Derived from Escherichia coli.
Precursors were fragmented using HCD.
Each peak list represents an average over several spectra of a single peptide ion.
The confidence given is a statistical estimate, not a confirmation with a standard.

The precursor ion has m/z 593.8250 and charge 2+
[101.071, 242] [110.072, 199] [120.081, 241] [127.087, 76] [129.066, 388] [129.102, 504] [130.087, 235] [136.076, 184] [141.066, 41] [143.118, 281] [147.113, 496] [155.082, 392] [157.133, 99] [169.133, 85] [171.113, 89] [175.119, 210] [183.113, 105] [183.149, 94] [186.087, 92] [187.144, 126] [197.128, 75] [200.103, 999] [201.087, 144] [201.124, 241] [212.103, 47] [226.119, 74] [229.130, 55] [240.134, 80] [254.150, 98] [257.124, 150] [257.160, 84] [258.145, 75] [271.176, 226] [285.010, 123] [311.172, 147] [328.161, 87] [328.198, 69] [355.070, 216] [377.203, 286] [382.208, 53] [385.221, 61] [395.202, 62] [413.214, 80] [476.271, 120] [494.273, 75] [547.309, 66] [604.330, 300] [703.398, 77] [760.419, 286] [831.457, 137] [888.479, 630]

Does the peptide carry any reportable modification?
No, none to report.

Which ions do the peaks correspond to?
y1 +K at 147.113, y3 +TE at 377.203, y4 +V at 476.271, y5 +A at 547.309, y6 +G at 604.330, y7 +V at 703.398, y8 +G at 760.419, y9 +A at 831.457, y10 +G at 888.479, y11^2+ +V at 494.273, b2 +GA at 129.066, b3 +A at 200.103, y1-H2O at 129.102, y1-NH3 at 130.087, y2-H2O at 258.145, a2 at 101.071, internal AV-CO at 143.118, internal AV at 171.113, internal VT-H2O at 183.113, internal GAG at 186.087, internal VT at 201.124

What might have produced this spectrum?
GAAVGAGVGAVTEK - 99%